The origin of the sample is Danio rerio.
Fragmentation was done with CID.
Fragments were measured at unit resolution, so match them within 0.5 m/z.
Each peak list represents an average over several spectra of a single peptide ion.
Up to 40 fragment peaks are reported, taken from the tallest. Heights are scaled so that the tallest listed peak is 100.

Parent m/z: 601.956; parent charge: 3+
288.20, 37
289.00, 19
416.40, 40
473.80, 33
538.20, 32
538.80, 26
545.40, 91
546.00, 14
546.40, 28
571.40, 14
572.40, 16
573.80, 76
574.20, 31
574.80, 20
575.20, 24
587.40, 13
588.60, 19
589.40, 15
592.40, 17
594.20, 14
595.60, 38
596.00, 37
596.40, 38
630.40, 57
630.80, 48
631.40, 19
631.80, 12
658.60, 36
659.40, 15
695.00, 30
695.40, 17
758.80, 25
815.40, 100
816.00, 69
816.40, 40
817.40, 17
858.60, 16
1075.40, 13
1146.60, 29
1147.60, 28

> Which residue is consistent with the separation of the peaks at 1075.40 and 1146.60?
Peak-to-peak difference 71.20; matches alanine (A), residue mass 71.04.

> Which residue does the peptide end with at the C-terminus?
Arginine, written R.

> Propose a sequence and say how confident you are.
C[Carbamidomethyl]SGAAQELEEALEQLR [confident]

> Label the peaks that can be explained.
y2 288.20, y3 416.40, y4 545.40, y5 658.60, y7 858.60, b9^2 473.80, b10 1075.40, b10^2 538.20, b11 1146.60, b11^2 573.80, b12^2 630.40, b13^2 695.00, b14^2 758.80, b15^2 815.40, parent-H2O^3 596.00, y5 isotope 659.40

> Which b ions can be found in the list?
b9, b10, b11, b12, b13, b14 and b15.

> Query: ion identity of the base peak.
That peak, m/z 815.40, is b15^2: the first 15 residues (CSGAAQELEEALEQL), charge 2+.

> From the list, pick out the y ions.
y2, y3, y4, y5 and y7.